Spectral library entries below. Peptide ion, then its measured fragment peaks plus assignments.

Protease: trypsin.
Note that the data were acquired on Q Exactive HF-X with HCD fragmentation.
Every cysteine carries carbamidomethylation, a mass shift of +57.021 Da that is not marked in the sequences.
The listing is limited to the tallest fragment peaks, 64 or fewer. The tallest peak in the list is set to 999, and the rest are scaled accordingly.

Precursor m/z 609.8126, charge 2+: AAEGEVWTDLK
BEGIN PEAKS
#1 102.057 = 396 [immonium E]
#2 110.073 = 55
#3 115.089 = 859 [a2]
#4 120.083 = 247
#5 129.104 = 845 [y1-H2O]
#6 130.052 = 58
#7 130.088 = 122 [y1-NH3]
#8 136.078 = 419
#9 143.084 = 999 [b2]
#10 143.119 = 80
#11 147.115 = 304 [y1]
#12 157.099 = 73
#13 159.094 = 111 [immonium W]
#14 169.064 = 71 [int EG-H2O]
#15 171.115 = 91
#16 173.095 = 113 [int AE-CO]
#17 175.122 = 100
#18 185.168 = 102
#19 187.074 = 133 [int EG]
#20 199.111 = 100
#21 199.183 = 173
#22 201.090 = 180 [int AE]
#23 201.125 = 55
#24 226.159 = 71
#25 227.106 = 70
#26 227.179 = 100
#27 242.190 = 66 [y2-H2O]
#28 244.169 = 334
#29 255.174 = 189
#30 258.112 = 91 [int AEG]
#31 260.201 = 412 [y2]
#32 270.185 = 132
#33 272.128 = 141 [b3]
#34 298.108 = 149 [int EGE-H2O]
#35 316.118 = 108 [int EGE]
#36 329.151 = 65 [b4]
#37 338.248 = 58
#38 350.249 = 82
#39 351.172 = 69
#40 368.259 = 65
#41 369.183 = 94
#42 375.229 = 187 [y3]
#43 383.219 = 80
#44 383.271 = 209
#45 397.178 = 97
#46 403.167 = 96 [int WTD]
#47 458.195 = 75 [b5]
#48 476.278 = 449 [y4]
#49 496.357 = 136
#50 498.245 = 61
#51 583.255 = 62
#52 592.284 = 52
#53 626.315 = 110
#54 662.360 = 815 [y5]
#55 740.352 = 110
#56 755.346 = 72
#57 761.430 = 461 [y6]
#58 844.436 = 53
#59 869.399 = 59
#60 890.475 = 140 [y7]
#61 947.496 = 737 [y8]
#62 991.513 = 75
#63 1058.533 = 129 [y9-H2O]
#64 1076.541 = 383 [y9]
END PEAKS
Reliability: 0.99

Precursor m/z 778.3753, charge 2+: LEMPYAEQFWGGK
BEGIN PEAKS
#1 101.073 = 27 [immonium Q]
#2 102.057 = 20 [immonium E]
#3 104.055 = 134 [immonium M]
#4 117.104 = 40
#5 120.083 = 23 [immonium F]
#6 129.104 = 43 [y1-H2O]
#7 130.088 = 18 [y1-NH3]
#8 131.393 = 18
#9 131.504 = 14
#10 136.078 = 48 [immonium Y]
#11 147.115 = 35 [y1]
#12 159.094 = 19 [immonium W]
#13 197.131 = 15
#14 200.143 = 21
#15 201.108 = 24 [int MP-CO]
#16 204.137 = 63 [y2]
#17 211.111 = 34
#18 215.142 = 342 [a2]
#19 228.138 = 82
#20 229.103 = 20 [int MP]
#21 230.116 = 21 [int EQ-CO]
#22 233.132 = 157 [int PY-CO]
#23 243.137 = 999 [b2]
#24 258.113 = 23 [int EQ]
#25 261.127 = 97 [int PY]
#26 261.160 = 124 [y3]
#27 285.160 = 32
#28 300.941 = 18
#29 319.166 = 60
#30 327.207 = 19
#31 329.153 = 29 [int AEQ]
#32 332.165 = 59 [int PYA]
#33 333.161 = 33
#34 374.180 = 39 [b3]
#35 386.145 = 18
#36 392.169 = 38 [int MPY]
#37 447.242 = 106 [y4]
#38 461.210 = 44 [int PYAE]
#39 463.209 = 19 [int MPYA]
#40 505.249 = 28
#41 546.237 = 21
#42 589.268 = 29 [int PYAEQ]
#43 591.791 = 385 [y10(2+)]
#44 594.313 = 80 [y5]
#45 657.312 = 133 [y11(2+)]
#46 705.344 = 30 [y6-NH3]
#47 720.319 = 15
#48 722.372 = 62 [y6]
#49 736.339 = 42 [int PYAEQF]
#50 749.373 = 51
#51 750.375 = 55
#52 780.440 = 56
#53 851.416 = 109 [y7]
#54 852.438 = 69
#55 853.456 = 15
#56 922.452 = 212 [y8]
#57 951.540 = 18
#58 1076.639 = 19
#59 1085.520 = 129 [y9]
#60 1098.614 = 18
#61 1099.596 = 14
#62 1182.574 = 435 [y10]
#63 1313.617 = 56 [y11]
#64 1328.596 = 42
END PEAKS
Reliability: 0.99